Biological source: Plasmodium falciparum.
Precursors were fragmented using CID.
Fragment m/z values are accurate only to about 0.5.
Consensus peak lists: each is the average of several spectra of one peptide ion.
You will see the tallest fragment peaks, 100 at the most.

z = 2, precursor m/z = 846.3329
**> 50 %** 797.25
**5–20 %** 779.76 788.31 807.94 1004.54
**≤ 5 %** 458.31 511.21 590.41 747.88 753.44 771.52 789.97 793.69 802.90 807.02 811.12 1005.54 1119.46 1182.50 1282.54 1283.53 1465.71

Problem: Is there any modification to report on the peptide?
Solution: Yes; phosphorylation on S3.

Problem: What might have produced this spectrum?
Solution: KNS[Phospho]YDYNTDYNSK
ID confidence: 98%

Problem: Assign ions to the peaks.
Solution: 797.25 is parent-H3PO4 2+, 1004.54 is y8, 511.21 is y4, 1119.46 is y9, 1005.54 is y8 13C, 1282.54 is y10, 753.44 is b6-H3PO4, 1283.53 is y10 13C, 590.41 is b5-H3PO4, 1465.71 is y12-H3PO4

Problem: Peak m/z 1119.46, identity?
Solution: The signal at m/z 1119.46 corresponds to y9, namely the last 9 residues (DYNTDYNSK), charge 1+.

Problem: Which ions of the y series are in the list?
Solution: y4, y8, y9 and y10.